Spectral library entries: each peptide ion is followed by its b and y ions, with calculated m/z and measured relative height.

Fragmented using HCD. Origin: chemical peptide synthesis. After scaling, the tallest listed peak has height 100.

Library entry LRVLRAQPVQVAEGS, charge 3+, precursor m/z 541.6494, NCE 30
106.050 23 y1
163.071 24 y2
292.114 4 y3
363.151 1 y4
419.275 4 b7++
517.335 15 b9++
581.364 65 b10++
630.899 74 b11++
666.417 90 b12++
730.938 100 b13++
759.449 25 b14++

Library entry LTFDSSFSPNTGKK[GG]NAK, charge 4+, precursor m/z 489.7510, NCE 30
147.113 5 y1
215.139 12 b2
218.150 4 y2
332.193 3 y3
357.868 14 y9+++
386.879 3 y10+++
430.751 4 y7++
477.234 6 b4
487.773 12 y8++
536.299 100 y9++
564.266 3 b5
579.815 67 y10++
651.298 3 b6
653.349 18 y11++
696.865 5 y12++
740.381 8 y13++
759.447 8 y6
797.895 6 y14++
860.495 10 y7
974.538 5 y8
1071.591 5 y9
1158.623 1 y10

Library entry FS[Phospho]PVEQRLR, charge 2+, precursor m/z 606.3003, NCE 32
175.119 22 y1
286.685 15 y4++
288.203 6 y2
351.206 4 y5++
400.741 1 y6++
444.304 2 y3
449.267 100 y7++
532.766 1 y8++
572.363 16 y4
701.405 7 y5
800.474 5 y6
897.526 3 y7

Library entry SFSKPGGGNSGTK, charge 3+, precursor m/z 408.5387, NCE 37
147.113 17 y1
235.108 7 b2
248.160 7 y2
305.182 11 y3
387.691 45 y9++
392.214 15 y4
450.235 1 b4
451.738 3 y10++
506.257 6 y5
563.278 8 y6
620.300 20 y7
677.321 70 y8
774.374 100 y9

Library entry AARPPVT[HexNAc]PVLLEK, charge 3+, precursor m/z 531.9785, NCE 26
147.113 26 y1
247.148 10 b5++
276.155 30 y2
296.682 7 b6++
299.183 49 b3
349.726 53 y6++
389.239 23 y3
396.235 7 b4
502.324 32 y4
592.357 52 b6
601.392 3 y5
698.445 100 y6

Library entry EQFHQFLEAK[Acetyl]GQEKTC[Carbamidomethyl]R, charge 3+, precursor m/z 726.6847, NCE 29
175.119 13 y1
258.108 32 b2
282.650 9 y4++
335.150 10 y2
405.177 4 b3
436.197 31 y3
439.711 25 y7++
524.764 36 y8++
530.248 4 b8++
542.236 18 b4
560.282 53 y9++
564.292 31 y4
624.804 22 y10++
670.294 16 b5
681.346 31 y11++
693.335 35 y5
754.880 77 y12++
807.881 4 b13++
817.363 21 b6
818.909 85 y13++
821.393 20 y6
878.415 100 y7
887.439 84 y14++
930.447 13 b7
960.973 59 y15++
1048.520 24 y8
1059.489 22 b8
1119.557 22 y9
1130.526 25 b9
1248.600 15 y10
1361.684 3 y11
1508.753 8 y12

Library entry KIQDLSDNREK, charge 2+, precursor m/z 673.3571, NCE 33
147.113 6 y1
242.186 9 b2
370.245 7 b3
485.272 14 b4
535.783 5 b9++
546.299 79 y4
552.768 30 y9++
598.356 9 b5
600.304 12 b10++
609.310 46 y10++
661.326 13 y5
748.358 45 y6
800.415 15 b7
861.442 65 y7
976.469 67 y8
1104.528 100 y9
1199.601 4 b10
1217.612 40 y10

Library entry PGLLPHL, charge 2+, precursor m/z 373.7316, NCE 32
132.102 4 y1
155.081 27 b2
268.166 27 b3
269.161 49 y2
308.184 4 b6++
366.214 100 y3
381.250 23 b4
478.302 18 b5
479.298 11 y4
592.382 2 y5
615.361 1 b6
649.403 14 y6

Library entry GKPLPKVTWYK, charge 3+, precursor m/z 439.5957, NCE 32
147.113 20 y1
186.124 50 b2
283.176 3 b3
310.176 28 y2
396.261 6 b4
412.737 7 y6++
461.263 100 y7++
496.255 18 y3
517.805 12 y8++
566.332 21 y9++
597.303 33 y4
621.408 2 b6
696.372 34 y5
824.466 15 y6
921.519 91 y7
1034.603 3 y8

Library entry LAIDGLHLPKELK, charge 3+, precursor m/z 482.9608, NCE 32
147.113 39 y1
185.128 66 b2
260.197 40 y2
389.239 11 y3
432.769 35 y7++
517.821 53 y9++
575.335 70 y10++
594.343 3 b11++
614.387 79 y5
631.877 100 y11++
667.396 97 y12++
720.404 23 b7
727.471 38 y6
864.530 36 y7
1034.636 7 y9
1149.663 8 y10
1187.678 4 b11

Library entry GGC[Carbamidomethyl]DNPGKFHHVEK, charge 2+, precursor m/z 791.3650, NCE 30
147.113 9 y1
275.081 36 b3
276.155 36 y2
375.224 37 y3
390.108 27 b4
504.151 26 b5
512.283 52 y4
539.793 22 y9++
596.815 42 y10++
601.203 9 b6
604.257 43 b11++
649.342 31 y5
653.791 46 b12++
718.312 55 b13++
734.344 14 y12++
762.854 6 y13++
786.320 13 b8
796.410 32 y6
924.505 12 y7
933.388 14 b9
981.526 20 y8
1070.447 33 b10
1078.579 100 y9
1192.622 8 y10
1207.506 32 b11
1306.575 13 b12